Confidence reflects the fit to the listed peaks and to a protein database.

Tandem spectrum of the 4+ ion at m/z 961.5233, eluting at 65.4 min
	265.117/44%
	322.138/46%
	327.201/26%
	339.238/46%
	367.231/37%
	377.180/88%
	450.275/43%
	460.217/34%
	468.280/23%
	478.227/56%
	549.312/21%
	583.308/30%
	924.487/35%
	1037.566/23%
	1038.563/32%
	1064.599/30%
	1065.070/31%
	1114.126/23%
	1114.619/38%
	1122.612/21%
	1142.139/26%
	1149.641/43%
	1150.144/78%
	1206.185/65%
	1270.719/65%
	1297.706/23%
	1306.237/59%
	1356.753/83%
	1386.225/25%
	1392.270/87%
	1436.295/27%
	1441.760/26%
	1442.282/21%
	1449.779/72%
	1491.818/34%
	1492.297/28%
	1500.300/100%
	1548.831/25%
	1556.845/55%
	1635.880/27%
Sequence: [Carbamidomethyl]-VGYTPGVLTDATAELAVSLLLTTC[Carbamidomethyl]RRLPEAIEEVK
Probability: 30%
Neutral mass: 3842.064 Da
Fragment ions: int. YT (265.12) | int. GYT (322.14) | int. PGVL (367.23) | b3 (377.18) | b4-H2O (460.22) | int. PGVLT (468.28) | b4 (478.23) | int. PGVLTD (583.31) | y18^2 (1064.60) | y19^2 (1114.13) | y19^2 iso1 (1114.62) | y31^3 (1122.61) | y20^2 (1149.64) | y20^2 iso1 (1150.14) | y21^2 (1206.19) | y22^2 (1270.72) | y23-NH3^2 (1297.71) | y23^2 (1306.24) | y24^2 (1356.75) | y25^2 (1392.27) | y26^2 (1449.78) | y27^2 (1500.30) | y28^2 (1556.85)

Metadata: The digest was prepared with trypsin. Fragmentation | HCD.